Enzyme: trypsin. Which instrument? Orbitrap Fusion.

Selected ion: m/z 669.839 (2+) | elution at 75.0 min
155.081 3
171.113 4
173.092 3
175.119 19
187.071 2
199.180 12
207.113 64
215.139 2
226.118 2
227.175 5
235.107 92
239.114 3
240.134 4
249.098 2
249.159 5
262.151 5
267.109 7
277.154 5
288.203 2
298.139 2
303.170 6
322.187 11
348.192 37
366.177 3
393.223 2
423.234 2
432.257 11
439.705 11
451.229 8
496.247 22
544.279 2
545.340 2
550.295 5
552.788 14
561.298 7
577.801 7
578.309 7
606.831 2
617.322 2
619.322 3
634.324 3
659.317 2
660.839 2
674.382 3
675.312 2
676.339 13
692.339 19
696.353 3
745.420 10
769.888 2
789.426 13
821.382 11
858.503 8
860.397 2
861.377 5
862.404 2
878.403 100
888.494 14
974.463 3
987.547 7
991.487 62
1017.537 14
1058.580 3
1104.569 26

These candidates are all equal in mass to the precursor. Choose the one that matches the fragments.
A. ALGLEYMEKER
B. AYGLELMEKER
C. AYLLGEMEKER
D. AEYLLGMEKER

Pick C, AYLLGEMEKER.

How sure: 0.99
Matched peaks:
- y1, 175.119
- y3, 432.257
- y4, 561.298
- y5, 692.339
- y6, 821.382
- y7, 878.403
- y7²⁺, 439.705
- y8, 991.487
- y8²⁺, 496.247
- y9, 1104.569
- y9²⁺, 552.788
- y10²⁺, 634.324
- b2, 235.107
- b3, 348.192
- y5-NH3, 675.312
- y7-H2O, 860.397
- y7-NH3, 861.377
- y8-NH3, 974.463
- a2, 207.113
- precursor-H2O²⁺, 660.839
- int LG, 171.113
- int GE, 187.071
- int LL-CO, 199.180
- int LL, 227.175
- int YL-CO, 249.159
- int YL, 277.154